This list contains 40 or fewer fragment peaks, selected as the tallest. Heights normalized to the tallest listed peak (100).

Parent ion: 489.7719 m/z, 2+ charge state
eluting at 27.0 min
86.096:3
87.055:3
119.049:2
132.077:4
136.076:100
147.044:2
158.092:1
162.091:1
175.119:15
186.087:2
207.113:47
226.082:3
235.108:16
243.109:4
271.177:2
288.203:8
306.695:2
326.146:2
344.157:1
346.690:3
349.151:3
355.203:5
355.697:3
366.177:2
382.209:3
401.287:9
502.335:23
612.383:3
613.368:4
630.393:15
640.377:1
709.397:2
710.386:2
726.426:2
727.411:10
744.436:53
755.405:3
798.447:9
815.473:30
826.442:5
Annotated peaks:
L/I immonium: 86.096
N immonium: 87.055
Y immonium: 136.076
y1-NH3: 158.092
y1: 175.119
internal AN: 186.087
a2: 207.113
b2: 235.108
internal NQ: 243.109
y2-NH3: 271.177
y2: 288.203
y5-H2O++: 306.695
internal NQT-H2O: 326.146
internal NQT: 344.157
b3: 349.151
y3: 401.287
y4: 502.335
y5-H2O: 612.383
y5-NH3: 613.368
y5: 630.393
y6-H2O: 726.426
y6-NH3: 727.411
y6: 744.436
y7-NH3: 798.447
y7: 815.473
Proposed peptides:
1) YANQTLLR (very high, 99%)
PTMs: none; Elemental formula: C43H71N13O13; Monoisotopic mass: 977.5294 Da; Matched intensity: 90%; Bonds covered: 7 of 7; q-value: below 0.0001; Protein: Fructose-1,6-bisphosphate aldolase, class II (fba, A0A2A6ECV4); Taxon: Prevotella intermedia; Measured neutral mass: 977.529 Da; Order not shown by the fragments: none

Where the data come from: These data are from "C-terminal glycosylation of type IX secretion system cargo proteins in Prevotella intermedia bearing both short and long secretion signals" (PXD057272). Taxonomy: Prevotella intermedia ATCC 25611 = DSM 20706. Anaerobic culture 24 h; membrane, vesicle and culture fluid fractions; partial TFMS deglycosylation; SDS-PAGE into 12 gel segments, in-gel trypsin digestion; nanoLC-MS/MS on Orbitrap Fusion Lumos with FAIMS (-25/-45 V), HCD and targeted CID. Conditions of this sample: strain: ATCC 25611; medium: brain-heart infusion and tryptic soy broth with hemin, vitamin K and cysteine; time: 24 h growth. Peptides were produced with trypsin as the protease. Instrument used: Orbitrap Fusion Lumos.